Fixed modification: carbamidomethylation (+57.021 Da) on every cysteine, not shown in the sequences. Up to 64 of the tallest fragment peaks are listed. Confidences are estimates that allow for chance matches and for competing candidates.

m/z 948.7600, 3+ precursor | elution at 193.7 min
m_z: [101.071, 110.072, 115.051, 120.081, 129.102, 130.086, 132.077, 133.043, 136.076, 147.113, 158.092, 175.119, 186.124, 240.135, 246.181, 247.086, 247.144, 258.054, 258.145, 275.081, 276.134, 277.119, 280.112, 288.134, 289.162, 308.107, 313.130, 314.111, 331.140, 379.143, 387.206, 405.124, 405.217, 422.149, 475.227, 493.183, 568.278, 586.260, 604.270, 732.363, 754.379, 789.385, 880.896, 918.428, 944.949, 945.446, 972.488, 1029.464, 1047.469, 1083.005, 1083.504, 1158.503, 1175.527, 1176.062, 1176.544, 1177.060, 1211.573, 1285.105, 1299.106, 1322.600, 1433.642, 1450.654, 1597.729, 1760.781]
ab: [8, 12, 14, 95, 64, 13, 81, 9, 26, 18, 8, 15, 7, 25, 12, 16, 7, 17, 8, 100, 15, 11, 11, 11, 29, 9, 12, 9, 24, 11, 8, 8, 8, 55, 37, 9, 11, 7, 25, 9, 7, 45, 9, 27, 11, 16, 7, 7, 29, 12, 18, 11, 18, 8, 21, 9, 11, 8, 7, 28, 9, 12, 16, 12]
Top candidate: NCFASVFEKYFQFQEEGKEGENR with an M+1 precursor
Match probability: 90%
Chemical formula: C126H179N33O41S; Matched intensity: 73%; Bond coverage: 18 of 22; Protein: Actin-related protein 2/3 complex subunit 2 (ARPC2, O15144); Measured neutral mass: 2843.258 Da (M+1 peak)
Matched peaks:
  275.081 b2
  120.081 imm(F)
  422.149 b3
  789.385 y7
  475.227 y4
  1047.469 y9
  289.162 y2
  1322.600 y11
  918.428 y8
  136.076 imm(Y)
  240.135 internal EK-H2O
  604.270 y5
  1083.504 b9
  1175.527 y10
  258.054 b2-NH3
  1597.729 y13
  247.086 a2
  945.446 y15++ M+1
  175.119 y1
  276.134 internal FQ
  1760.781 y14
  1083.005 y17++
  1450.654 y12
  277.119 internal FE
  568.278 internal FEKY
  280.112 internal CF-CO
  1211.573 y20++
  379.143 internal CFA
  944.949 y15++
  1158.503 y10-NH3
  133.043 imm(C(cam))
  493.183 b4
  880.896 y14++
  1433.642 y12-NH3
  732.363 y6
  308.107 internal CF
  158.092 y1-NH3
  405.124 b3-NH3
  258.145 internal EK
  101.071 imm(Q)
  1176.062 y19++
  1285.105 y21++
  586.260 y5-H2O
  247.144 internal VF
  1029.464 y9-H2O
  186.124 internal GK

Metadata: The analysed material came from Homo sapiens. The sample: material: peripheral blood mononuclear cells; treatment: untreated control; extract: nuclear proteins; method: Q Exactive LC-MS/MS. Digestion protease: trypsin. Peptides were fragmented with HCD.